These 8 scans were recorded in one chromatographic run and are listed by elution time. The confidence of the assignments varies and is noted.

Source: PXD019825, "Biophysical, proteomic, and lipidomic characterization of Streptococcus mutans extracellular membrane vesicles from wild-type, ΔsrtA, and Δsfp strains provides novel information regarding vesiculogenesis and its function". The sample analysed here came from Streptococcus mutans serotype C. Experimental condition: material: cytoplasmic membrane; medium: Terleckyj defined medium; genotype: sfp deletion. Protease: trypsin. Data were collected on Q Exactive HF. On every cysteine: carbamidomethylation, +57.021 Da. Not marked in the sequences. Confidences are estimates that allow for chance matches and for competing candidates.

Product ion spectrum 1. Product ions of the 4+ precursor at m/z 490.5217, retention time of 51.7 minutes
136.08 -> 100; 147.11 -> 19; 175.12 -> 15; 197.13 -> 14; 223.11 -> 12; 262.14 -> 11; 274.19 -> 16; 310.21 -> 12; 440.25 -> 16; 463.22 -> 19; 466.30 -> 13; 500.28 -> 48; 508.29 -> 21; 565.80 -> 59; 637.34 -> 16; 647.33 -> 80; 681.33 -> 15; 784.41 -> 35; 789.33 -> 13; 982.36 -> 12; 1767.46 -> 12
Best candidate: DKPVLLYDN(+0.98)TRGQLVAR, uncertain, 50%; else DKPVLLYDNTRGQ(+0.98)LVAR, outside chance, 35%
Measured neutral mass: 1958.058 Da
Marked peaks for the first candidate:
136.08 -> 100 "immonium Y"; 147.11 -> 19 "?"; 175.12 -> 15 "y1"; 197.13 -> 14 "PV internal"; 223.11 -> 12 "?"; 262.14 -> 11 "?"; 274.19 -> 16 "?"; 310.21 -> 12 "PVL internal"; 440.25 -> 16 "b4"; 463.22 -> 19 "?"; 466.30 -> 13 "?"; 500.28 -> 48 "?"; 508.29 -> 21 "y9++"; 565.80 -> 59 "y10++"; 637.34 -> 16 "?"; 647.33 -> 80 "y11++"; 681.33 -> 15 "?"; 784.41 -> 35 "?"; 789.33 -> 13 "?"; 982.36 -> 12 "?"; 1767.46 -> 12 "?"

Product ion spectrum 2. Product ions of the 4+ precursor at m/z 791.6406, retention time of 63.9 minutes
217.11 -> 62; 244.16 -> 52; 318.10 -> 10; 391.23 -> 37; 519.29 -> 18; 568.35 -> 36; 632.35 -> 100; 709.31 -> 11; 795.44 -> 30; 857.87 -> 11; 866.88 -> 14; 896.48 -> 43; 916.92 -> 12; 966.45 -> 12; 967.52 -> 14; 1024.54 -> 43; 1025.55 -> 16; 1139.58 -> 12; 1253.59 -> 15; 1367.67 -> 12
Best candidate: DSDIKSYN(+0.98)DIAGHSTQVVQGNTTVPM(+15.99)LQK, outside chance, 35%; else DSDIKSYNDIAGHSTQ(+0.98)VVQGNTTVPM(+15.99)LQK, outside chance, 10%; else DSDIKSYNDIAGHSTQVVQGNTTVPM(+15.99)LQK selected as M+1, outside chance, 5%
Measured neutral mass: 3162.533 Da
Marked peaks for the first candidate:
217.11 -> 62 "?"; 244.16 -> 52 "?"; 318.10 -> 10 "b3"; 391.23 -> 37 "?"; 519.29 -> 18 "?"; 568.35 -> 36 "y5-CH4SO"; 632.35 -> 100 "y5"; 709.31 -> 11 "b13++"; 795.44 -> 30 "?"; 857.87 -> 11 "?"; 866.88 -> 14 "?"; 896.48 -> 43 "?"; 916.92 -> 12 "b17++"; 966.45 -> 12 "b18++"; 967.52 -> 14 "?"; 1024.54 -> 43 "?"; 1025.55 -> 16 "?"; 1139.58 -> 12 "?"; 1253.59 -> 15 "?"; 1367.67 -> 12 "?"

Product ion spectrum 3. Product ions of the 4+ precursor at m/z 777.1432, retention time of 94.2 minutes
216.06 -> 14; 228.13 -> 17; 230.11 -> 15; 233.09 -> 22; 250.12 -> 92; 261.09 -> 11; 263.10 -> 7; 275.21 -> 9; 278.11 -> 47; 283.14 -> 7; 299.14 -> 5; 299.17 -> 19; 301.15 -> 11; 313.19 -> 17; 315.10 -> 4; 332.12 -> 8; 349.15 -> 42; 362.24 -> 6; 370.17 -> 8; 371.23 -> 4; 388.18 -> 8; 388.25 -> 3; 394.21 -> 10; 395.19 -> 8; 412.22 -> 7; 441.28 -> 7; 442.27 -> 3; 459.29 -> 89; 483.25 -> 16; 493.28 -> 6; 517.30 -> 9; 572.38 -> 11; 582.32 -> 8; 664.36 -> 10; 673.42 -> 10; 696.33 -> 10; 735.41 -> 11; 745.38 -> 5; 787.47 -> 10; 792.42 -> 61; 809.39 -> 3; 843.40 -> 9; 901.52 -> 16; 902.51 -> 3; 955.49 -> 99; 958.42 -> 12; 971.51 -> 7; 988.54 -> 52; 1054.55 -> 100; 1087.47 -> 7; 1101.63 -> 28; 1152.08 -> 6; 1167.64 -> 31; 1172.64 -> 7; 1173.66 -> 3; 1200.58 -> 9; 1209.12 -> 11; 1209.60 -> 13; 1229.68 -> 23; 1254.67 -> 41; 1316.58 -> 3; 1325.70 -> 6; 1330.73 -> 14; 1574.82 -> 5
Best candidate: NYALNIN(+0.98)GKTFFFDETGALSNNTLPSKK, favoured, 75%; else NYALNINGKTFFFDETGALSNNTLPSKK selected as M+1, outside chance, 10%; else NYALN(+0.98)INGKTFFFDETGALSNNTLPSKK, outside chance, 5%
Measured neutral mass: 3104.544 Da
Marked peaks for the first candidate:
216.06 -> 14 "?"; 228.13 -> 17 "LN internal"; 230.11 -> 15 "TGA internal"; 233.09 -> 22 "?"; 250.12 -> 92 "a2"; 261.09 -> 11 "b2-NH3"; 263.10 -> 7 "FD internal"; 275.21 -> 9 "y2"; 278.11 -> 47 "b2"; 283.14 -> 7 "?"; 299.14 -> 5 "?"; 299.17 -> 19 "ALN internal"; 301.15 -> 11 "N(+0.98)GK internal"; 313.19 -> 17 "PSK internal"; 315.10 -> 4 "?"; 332.12 -> 8 "b3-NH3"; 349.15 -> 42 "b3"; 362.24 -> 6 "y3"; 370.17 -> 8 "?"; 371.23 -> 4 "?"; 388.18 -> 8 "?"; 388.25 -> 3 "?"; 394.21 -> 10 "?"; 395.19 -> 8 "?"; 412.22 -> 7 "?"; 441.28 -> 7 "y4-H2O"; 442.27 -> 3 "y4-NH3"; 459.29 -> 89 "y4"; 483.25 -> 16 "?"; 493.28 -> 6 "?"; 517.30 -> 9 "?"; 572.38 -> 11 "y5"; 582.32 -> 8 "?"; 664.36 -> 10 "?"; 673.42 -> 10 "y6"; 696.33 -> 10 "?"; 735.41 -> 11 "?"; 745.38 -> 5 "?"; 787.47 -> 10 "y7"; 792.42 -> 61 "?"; 809.39 -> 3 "?"; 843.40 -> 9 "b8-H2O"; 901.52 -> 16 "y8"; 902.51 -> 3 "?"; 955.49 -> 99 "?"; 958.42 -> 12 "?"; 971.51 -> 7 "b9-H2O"; 988.54 -> 52 "y9"; 1054.55 -> 100 "?"; 1087.47 -> 7 "?"; 1101.63 -> 28 "y10"; 1152.08 -> 6 "?"; 1167.64 -> 31 "?"; 1172.64 -> 7 "?"; 1173.66 -> 3 "?"; 1200.58 -> 9 "y22-NH3++"; 1209.12 -> 11 "y22++"; 1209.60 -> 13 "?"; 1229.68 -> 23 "y12"; 1254.67 -> 41 "?"; 1316.58 -> 3 "?"; 1325.70 -> 6 "?"; 1330.73 -> 14 "y13"; 1574.82 -> 5 "y15"

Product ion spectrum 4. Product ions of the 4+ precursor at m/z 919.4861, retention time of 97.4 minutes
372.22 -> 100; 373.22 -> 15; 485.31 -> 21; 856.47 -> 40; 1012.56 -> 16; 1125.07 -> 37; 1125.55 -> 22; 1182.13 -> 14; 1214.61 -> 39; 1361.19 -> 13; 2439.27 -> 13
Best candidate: IKKDPSTAADVFSLPHDQLGQLVDSGVIQ(+0.98)EIPQK, uncertain, 55%
Measured neutral mass: 3673.915 Da
Marked peaks:
372.22 -> 100 "y3"; 373.22 -> 15 "?"; 485.31 -> 21 "b4"; 856.47 -> 40 "y7"; 1012.56 -> 16 "y9"; 1125.07 -> 37 "b21++"; 1125.55 -> 22 "?"; 1182.13 -> 14 "?"; 1214.61 -> 39 "y11"; 1361.19 -> 13 "?"; 2439.27 -> 13 "?"

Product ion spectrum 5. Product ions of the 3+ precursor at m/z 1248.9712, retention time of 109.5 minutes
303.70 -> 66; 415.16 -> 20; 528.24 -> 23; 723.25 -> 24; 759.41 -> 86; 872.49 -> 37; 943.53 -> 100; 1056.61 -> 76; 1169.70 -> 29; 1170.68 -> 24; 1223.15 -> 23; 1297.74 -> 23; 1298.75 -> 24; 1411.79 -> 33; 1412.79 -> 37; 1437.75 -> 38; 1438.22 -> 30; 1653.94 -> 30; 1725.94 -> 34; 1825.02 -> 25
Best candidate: LDNNADNLSDQVSYQLEVANKN(+0.98)QLLAINQQLTR selected as M+1, uncertain, 40%; else LDNNADNLSDQVSYQLEVAN(+0.98)KNQLLAINQQLTR selected as M+1, uncertain, 40%; else LDNNADNLSDQVSYQLEVANKNQ(+0.98)LLAINQQLTR selected as M+1, outside chance, 5%
Measured neutral mass: 3743.892 Da (M+1 peak)
Marked peaks for the first candidate:
303.70 -> 66 "?"; 415.16 -> 20 "DNNA internal"; 528.24 -> 23 "b5"; 723.25 -> 24 "?"; 759.41 -> 86 "y6"; 872.49 -> 37 "y7"; 943.53 -> 100 "y8"; 1056.61 -> 76 "y9"; 1169.70 -> 29 "y10"; 1170.68 -> 24 "?"; 1223.15 -> 23 "y21++"; 1297.74 -> 23 "y11"; 1298.75 -> 24 "y11 isotope"; 1411.79 -> 33 "?"; 1412.79 -> 37 "y12"; 1437.75 -> 38 "y25++"; 1438.22 -> 30 "?"; 1653.94 -> 30 "?"; 1725.94 -> 34 "y15"; 1825.02 -> 25 "y16"

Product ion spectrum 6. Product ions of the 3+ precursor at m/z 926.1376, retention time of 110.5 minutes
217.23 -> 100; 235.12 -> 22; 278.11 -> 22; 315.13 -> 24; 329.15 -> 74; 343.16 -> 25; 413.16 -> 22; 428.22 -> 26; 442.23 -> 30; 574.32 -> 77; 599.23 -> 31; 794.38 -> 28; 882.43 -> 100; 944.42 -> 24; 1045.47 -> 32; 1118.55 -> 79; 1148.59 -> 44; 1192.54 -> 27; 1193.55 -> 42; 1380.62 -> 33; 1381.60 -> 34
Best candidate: LN(+0.98)NVVPEDAADVYVKLEAFNPGSSVK, uncertain, 40%; else LNN(+0.98)VVPEDAADVYVKLEAFNPGSSVK, outside chance, 20%
Measured neutral mass: 2775.391 Da
Marked peaks for the first candidate:
217.23 -> 100 "?"; 235.12 -> 22 "?"; 278.11 -> 22 "?"; 315.13 -> 24 "?"; 329.15 -> 74 "N(+0.98)NV internal"; 343.16 -> 25 "b3"; 413.16 -> 22 "?"; 428.22 -> 26 "N(+0.98)NVV internal"; 442.23 -> 30 "b4"; 574.32 -> 77 "y6"; 599.23 -> 31 "?"; 794.38 -> 28 "?"; 882.43 -> 100 "b8"; 944.42 -> 24 "?"; 1045.47 -> 32 "?"; 1118.55 -> 79 "y21++"; 1148.59 -> 44 "y11"; 1192.54 -> 27 "?"; 1193.55 -> 42 "?"; 1380.62 -> 33 "?"; 1381.60 -> 34 "?"

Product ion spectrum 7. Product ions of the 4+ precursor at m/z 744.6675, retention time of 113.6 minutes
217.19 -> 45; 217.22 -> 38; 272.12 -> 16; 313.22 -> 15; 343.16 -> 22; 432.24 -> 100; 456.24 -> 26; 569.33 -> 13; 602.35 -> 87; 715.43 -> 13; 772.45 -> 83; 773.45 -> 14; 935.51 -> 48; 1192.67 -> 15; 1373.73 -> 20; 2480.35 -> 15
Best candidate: IAGVDIPN(+0.98)DKRVVVSLTYVYGIGLPTSK, uncertain, 55%; else IAGVDIPNDKRVVVSLTYVYGIGLPTSK selected as M+1, outside chance, 35%
Measured neutral mass: 2974.641 Da
Marked peaks for the first candidate:
217.19 -> 45 "?"; 217.22 -> 38 "?"; 272.12 -> 16 "GVD internal"; 313.22 -> 15 "?"; 343.16 -> 22 "AGVD internal"; 432.24 -> 100 "y4"; 456.24 -> 26 "b5"; 569.33 -> 13 "b6"; 602.35 -> 87 "y6"; 715.43 -> 13 "y7"; 772.45 -> 83 "y8"; 773.45 -> 14 "?"; 935.51 -> 48 "y9"; 1192.67 -> 15 "?"; 1373.73 -> 20 "?"; 2480.35 -> 15 "?"

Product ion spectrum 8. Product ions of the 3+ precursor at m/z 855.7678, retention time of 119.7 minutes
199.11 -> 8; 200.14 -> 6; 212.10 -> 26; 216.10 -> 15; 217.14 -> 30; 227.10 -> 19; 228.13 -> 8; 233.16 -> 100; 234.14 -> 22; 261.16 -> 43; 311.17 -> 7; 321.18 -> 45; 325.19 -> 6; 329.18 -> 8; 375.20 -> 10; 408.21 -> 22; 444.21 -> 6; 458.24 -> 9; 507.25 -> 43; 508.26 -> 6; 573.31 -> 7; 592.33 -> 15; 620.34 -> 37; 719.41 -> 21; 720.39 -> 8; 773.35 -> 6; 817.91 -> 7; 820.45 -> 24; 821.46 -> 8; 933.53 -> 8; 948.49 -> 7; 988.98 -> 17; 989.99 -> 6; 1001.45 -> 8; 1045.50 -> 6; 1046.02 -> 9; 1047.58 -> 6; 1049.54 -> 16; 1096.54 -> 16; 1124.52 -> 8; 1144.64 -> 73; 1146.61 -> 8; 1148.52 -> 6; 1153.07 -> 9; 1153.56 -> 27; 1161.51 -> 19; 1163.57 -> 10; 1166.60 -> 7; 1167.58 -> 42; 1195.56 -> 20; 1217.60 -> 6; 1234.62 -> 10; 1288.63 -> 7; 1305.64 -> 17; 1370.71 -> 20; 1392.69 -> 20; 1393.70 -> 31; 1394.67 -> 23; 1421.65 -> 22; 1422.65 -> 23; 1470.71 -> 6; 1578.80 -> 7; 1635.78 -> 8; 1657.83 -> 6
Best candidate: FLNTLDNIGNAPEPNLTVLWSSK plus a sodium ion in place of a proton (+21.982 Da), site not determined, probable, 90%
Measured neutral mass: 2564.282 Da
Marked peaks:
199.11 -> 8 "PE-CO internal"; 200.14 -> 6 "LN-CO internal"; 212.10 -> 26 "PN internal"; 216.10 -> 15 "NT internal"; 217.14 -> 30 "?"; 227.10 -> 19 "PE internal"; 228.13 -> 8 "LN internal"; 233.16 -> 100 "a2"; 234.14 -> 22 "y2"; 261.16 -> 43 "b2"; 311.17 -> 7 "LNT-H2O internal"; 321.18 -> 45 "y3"; 325.19 -> 6 "PNL internal"; 329.18 -> 8 "LNT internal"; 375.20 -> 10 "b3"; 408.21 -> 22 "?"; 444.21 -> 6 "?"; 458.24 -> 9 "b4-H2O"; 507.25 -> 43 "y4"; 508.26 -> 6 "?"; 573.31 -> 7 "?"; 592.33 -> 15 "?"; 620.34 -> 37 "y5"; 719.41 -> 21 "y6"; 720.39 -> 8 "?"; 773.35 -> 6 "?"; 817.91 -> 7 "?"; 820.45 -> 24 "y7"; 821.46 -> 8 "?"; 933.53 -> 8 "y8"; 948.49 -> 7 "?"; 988.98 -> 17 "y18++"; 989.99 -> 6 "?"; 1001.45 -> 8 "?"; 1045.50 -> 6 "?"; 1046.02 -> 9 "?"; 1047.58 -> 6 "y9"; 1049.54 -> 16 "?"; 1096.54 -> 16 "a10"; 1124.52 -> 8 "b10"; 1144.64 -> 73 "y10"; 1146.61 -> 8 "?"; 1148.52 -> 6 "?"; 1153.07 -> 9 "y21++"; 1153.56 -> 27 "?"; 1161.51 -> 19 "?"; 1163.57 -> 10 "?"; 1166.60 -> 7 "?"; 1167.58 -> 42 "a11"; 1195.56 -> 20 "b11"; 1217.60 -> 6 "?"; 1234.62 -> 10 "?"; 1288.63 -> 7 "?"; 1305.64 -> 17 "?"; 1370.71 -> 20 "y12"; 1392.69 -> 20 "?"; 1393.70 -> 31 "?"; 1394.67 -> 23 "?"; 1421.65 -> 22 "b13"; 1422.65 -> 23 "b13 isotope"; 1470.71 -> 6 "?"; 1578.80 -> 7 "?"; 1635.78 -> 8 "?"; 1657.83 -> 6 "?"